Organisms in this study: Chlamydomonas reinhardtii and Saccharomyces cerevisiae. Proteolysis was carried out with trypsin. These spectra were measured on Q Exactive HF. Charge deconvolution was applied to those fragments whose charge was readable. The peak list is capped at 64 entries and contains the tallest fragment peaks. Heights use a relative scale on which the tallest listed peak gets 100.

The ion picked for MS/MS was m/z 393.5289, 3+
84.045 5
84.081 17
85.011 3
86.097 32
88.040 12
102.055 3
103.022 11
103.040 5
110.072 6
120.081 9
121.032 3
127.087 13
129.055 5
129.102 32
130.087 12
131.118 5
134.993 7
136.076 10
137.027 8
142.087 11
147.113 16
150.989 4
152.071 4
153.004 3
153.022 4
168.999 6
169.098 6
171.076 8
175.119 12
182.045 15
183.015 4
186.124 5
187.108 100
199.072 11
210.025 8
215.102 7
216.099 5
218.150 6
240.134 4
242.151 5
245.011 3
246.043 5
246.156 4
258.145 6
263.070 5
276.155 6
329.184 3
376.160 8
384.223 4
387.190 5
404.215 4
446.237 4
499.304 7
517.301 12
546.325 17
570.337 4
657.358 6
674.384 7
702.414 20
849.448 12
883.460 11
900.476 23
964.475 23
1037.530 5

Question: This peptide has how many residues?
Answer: Number of residues: 10.

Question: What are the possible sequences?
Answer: DVDM[Oxidation]GKLQEK (almost certain, 99%)

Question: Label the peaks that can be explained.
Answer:
147.113,y1
276.155,y2
404.215,y3
517.301,y4
702.414,y6
849.448,y7
964.475,y8
215.102,b2
129.102,y1-H2O
130.087,y1-NH3
258.145,y2-H2O
387.190,y3-NH3
900.476,y8-CH4SO
88.040,a1
187.108,a2
186.124,internal-GK
242.151,internal-LQ
263.070,internal-DM[Oxidation]
84.045,imm E-H2O
84.081,imm K-NH3
86.097,imm L/I
102.055,imm E

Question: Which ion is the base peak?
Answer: What appears at m/z 187.108 is a2, namely the first 2 residues (DV), charge 1+, minus CO.

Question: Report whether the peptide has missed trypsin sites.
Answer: Cleavage was missed after K6, for a total of 1.

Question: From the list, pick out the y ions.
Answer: y1, y2, y3, y4, y6, y7 and y8.